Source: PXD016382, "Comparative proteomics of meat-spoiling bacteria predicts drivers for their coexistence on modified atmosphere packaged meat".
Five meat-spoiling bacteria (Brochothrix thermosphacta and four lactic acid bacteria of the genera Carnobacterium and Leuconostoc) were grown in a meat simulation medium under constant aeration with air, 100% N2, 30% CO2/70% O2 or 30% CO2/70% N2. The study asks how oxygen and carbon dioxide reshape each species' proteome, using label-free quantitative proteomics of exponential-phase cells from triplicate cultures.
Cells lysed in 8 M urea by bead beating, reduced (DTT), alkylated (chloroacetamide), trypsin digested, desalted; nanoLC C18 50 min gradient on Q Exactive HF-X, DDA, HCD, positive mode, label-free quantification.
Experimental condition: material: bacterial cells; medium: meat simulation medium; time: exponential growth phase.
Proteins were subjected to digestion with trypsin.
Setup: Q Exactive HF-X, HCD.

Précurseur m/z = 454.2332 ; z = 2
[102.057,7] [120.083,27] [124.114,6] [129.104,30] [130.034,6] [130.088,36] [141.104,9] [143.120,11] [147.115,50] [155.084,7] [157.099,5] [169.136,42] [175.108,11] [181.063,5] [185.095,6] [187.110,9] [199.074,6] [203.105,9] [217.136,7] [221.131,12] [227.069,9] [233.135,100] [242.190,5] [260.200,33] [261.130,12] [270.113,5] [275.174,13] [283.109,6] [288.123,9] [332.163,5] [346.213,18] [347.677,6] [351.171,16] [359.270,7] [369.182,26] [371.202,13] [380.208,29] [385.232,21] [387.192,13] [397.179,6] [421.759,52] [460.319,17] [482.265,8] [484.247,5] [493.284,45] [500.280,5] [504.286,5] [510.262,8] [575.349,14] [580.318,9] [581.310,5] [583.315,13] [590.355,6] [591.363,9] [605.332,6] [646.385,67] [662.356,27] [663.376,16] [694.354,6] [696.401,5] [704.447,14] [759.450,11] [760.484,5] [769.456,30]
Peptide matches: {"EDGIFAGAK": "highly likely"}
Modifications: none
Chemical formula: C40H62N10O14
Theoretical neutral mass: 906.4447 Da
Mass error: +7.9 ppm
Explained intensity: 23%
Bond coverage: 4 of 8
Species: Leuconostoc gasicomitatum
Residues the ladder does not order: E1-I4, G7-A8
Fragment matches: 147.115 (y1 +K) | 275.174 (y3 +GA) | 346.213 (y4 +A) | 493.284 (y5 +F) | 129.104 (y1-H2O) | 130.088 (y1-NH3) | 227.069 (b2-H2O) | 397.179 (b4-H2O) | 102.057 (a1) | 120.083 (imm F)